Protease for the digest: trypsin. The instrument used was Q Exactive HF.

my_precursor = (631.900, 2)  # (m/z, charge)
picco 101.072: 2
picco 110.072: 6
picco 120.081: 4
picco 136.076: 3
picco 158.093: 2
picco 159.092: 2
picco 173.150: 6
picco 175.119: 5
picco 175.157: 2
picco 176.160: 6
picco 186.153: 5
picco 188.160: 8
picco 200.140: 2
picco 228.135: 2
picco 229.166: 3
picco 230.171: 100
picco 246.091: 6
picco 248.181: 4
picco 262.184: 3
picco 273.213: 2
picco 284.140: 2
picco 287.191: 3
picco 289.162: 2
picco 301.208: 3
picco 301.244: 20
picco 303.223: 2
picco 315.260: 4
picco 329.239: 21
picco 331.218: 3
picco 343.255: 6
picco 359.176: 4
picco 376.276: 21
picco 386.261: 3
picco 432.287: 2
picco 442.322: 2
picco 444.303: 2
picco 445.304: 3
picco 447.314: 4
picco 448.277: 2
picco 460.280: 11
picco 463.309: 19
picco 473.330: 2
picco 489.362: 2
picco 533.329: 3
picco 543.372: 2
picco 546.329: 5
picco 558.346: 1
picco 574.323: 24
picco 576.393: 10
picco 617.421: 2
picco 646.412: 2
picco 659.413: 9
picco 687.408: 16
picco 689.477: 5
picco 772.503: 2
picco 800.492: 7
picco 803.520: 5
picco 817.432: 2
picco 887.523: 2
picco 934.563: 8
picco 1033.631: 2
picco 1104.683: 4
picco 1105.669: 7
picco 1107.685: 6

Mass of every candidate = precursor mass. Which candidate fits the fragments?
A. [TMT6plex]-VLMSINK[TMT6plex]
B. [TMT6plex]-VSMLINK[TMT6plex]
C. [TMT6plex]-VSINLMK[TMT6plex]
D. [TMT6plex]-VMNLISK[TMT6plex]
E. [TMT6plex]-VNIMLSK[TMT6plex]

Choice D ([TMT6plex]-VMNLISK[TMT6plex]). b and y ions that find a matching peak: 5 for A, 4 for B, 4 for C, 12 for D and 8 for E.

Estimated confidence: 99%
Assignments:
200.140  int(NL-CO)
228.135  int(NL)
230.171  cleaved tag
246.091  int(MN)
301.244  a1
329.239  b1
359.176  int(MNL)
376.276  y1
432.287  a2
460.280  b2
463.309  y2
546.329  a3
574.323  b3
576.393  y3
659.413  a4
687.408  b4
689.477  y4
800.492  b5
803.520  y5
887.523  b6
934.563  y6